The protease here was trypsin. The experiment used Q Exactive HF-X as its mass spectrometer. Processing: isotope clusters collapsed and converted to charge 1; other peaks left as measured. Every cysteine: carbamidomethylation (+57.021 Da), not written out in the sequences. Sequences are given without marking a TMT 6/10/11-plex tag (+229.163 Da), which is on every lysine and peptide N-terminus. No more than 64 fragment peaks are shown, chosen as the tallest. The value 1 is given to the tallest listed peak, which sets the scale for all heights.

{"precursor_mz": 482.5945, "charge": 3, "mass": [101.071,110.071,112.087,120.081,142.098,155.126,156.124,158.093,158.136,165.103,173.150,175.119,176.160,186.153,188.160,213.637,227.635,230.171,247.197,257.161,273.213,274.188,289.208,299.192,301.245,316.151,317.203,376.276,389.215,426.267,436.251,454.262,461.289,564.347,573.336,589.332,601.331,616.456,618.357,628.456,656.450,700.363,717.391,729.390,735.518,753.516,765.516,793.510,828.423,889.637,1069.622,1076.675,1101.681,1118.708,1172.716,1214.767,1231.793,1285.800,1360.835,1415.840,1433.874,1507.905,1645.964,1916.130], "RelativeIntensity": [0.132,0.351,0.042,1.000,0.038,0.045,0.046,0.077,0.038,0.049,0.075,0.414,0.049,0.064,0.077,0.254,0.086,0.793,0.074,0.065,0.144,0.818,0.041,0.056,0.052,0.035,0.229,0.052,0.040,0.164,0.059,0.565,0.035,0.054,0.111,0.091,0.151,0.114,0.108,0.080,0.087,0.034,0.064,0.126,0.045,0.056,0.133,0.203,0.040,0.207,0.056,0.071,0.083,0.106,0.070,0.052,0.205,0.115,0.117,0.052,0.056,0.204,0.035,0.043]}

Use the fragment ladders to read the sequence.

Taking the precursor at m/z 482.5945 with its charge of 3+, we get a neutral mass of 1444.762 Da.

y ladder from the C-terminus, baseline water + proton = 19.018:
y1 175.119: +156.101 = R
y2 274.188: +99.069 = V
y3 389.215: +115.027 = D
y5 589.332: +200.117 = possibly L/I + S, or T + V (order not shown)
y6 717.391: +128.059 = Q
MH+ exceeds the last y ion by 728.38, corresponding to an open gap

Start at 1.007 (a proton) and follow the b series from the N-terminus:
b1 317.203: +316.196 = S with the terminal +229.16
b2 454.262: +137.059 = H
b3 601.331: +147.069 = F
b4 729.390: +128.059 = Q

These steps get as far as SHFQQ<gap 200.117>DVR, leaving the gaps open.

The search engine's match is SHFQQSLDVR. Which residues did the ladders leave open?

SL accounts for the 200.117 gap (calc. 200.116).
Its calculated mass is 1444.763 Da, and the precursor gives 1444.762.

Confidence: confident, 99%
Assigned peaks:
immonium F 120.08
y2 274.19
intact tag 230.17
b2 454.26
y1 175.12
immonium H 110.07
b1 317.20
a2 426.27
b3 601.33
immonium Q 101.07
b4 729.39
a3 573.34
y5 589.33
b2++ 227.64
y1-NH3 158.09
y2-NH3 257.16
y6 717.39
b2-H2O 436.25
immonium R-NH3 112.09
a1 289.21
y7-NH3 828.42
y3 389.22
internal-SLD 316.15
y6-NH3 700.36